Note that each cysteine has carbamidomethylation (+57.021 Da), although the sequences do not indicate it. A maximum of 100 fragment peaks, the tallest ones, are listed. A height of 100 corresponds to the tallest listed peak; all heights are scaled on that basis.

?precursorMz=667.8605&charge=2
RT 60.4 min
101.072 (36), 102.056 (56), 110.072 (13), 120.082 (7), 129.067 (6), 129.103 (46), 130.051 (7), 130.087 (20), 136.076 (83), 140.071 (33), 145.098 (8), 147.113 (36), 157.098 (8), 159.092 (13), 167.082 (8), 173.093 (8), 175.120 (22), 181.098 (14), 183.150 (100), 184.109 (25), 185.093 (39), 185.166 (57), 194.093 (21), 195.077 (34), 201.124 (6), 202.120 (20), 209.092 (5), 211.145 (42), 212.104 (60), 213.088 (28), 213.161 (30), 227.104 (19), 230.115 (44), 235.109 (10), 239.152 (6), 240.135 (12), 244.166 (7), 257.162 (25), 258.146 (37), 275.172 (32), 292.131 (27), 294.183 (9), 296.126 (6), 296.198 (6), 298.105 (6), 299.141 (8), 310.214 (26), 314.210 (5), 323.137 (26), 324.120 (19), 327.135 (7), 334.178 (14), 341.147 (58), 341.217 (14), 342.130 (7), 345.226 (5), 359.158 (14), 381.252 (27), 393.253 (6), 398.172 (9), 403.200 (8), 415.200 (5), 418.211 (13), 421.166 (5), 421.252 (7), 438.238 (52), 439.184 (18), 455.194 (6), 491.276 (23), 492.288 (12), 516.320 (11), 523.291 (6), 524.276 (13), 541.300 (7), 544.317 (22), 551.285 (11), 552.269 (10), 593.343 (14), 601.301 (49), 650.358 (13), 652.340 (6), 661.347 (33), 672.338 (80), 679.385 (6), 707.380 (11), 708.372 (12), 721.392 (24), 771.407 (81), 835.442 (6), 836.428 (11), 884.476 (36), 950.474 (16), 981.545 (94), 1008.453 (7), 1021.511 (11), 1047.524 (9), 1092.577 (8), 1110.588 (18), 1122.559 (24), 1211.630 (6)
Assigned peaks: y1 +R (175.120); y3 +AV (345.226); y5 +TF (593.343); y6 +D (708.372); y7 +Q (836.428); y8 +N (950.474); y9 +A (1021.511); y10 +T (1122.559); b2 +LV (213.161); b3 +T (314.210); y2-17 (257.162); b3-18 (296.198); a2 (185.166); imm. Q (101.072); imm. F (120.082)
Candidate: LVTANQDTFAVR
Reliability: 90%
Molecular formula: C58H95N17O19
Mass error: +5.6 ppm
Matched intensity: 13%
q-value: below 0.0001
Source protein: Threonylcarbamoyl-AMP synthase (CAALFM_C700330CA, A0A1D8PQL4)
Protein's organism: Candida albicans
Precursor neutral mass: 1333.706 Da
Order not shown by the fragments: L1-V2, T8-F9, A10-V11

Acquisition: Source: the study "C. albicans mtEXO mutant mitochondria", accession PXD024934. Derived from Candida albicans. The sample: material: isolated mitochondria; extract: FASP trypsin digest. Protease for the digest: trypsin. Spectra were recorded on LTQ Orbitrap Elite using HCD fragmentation.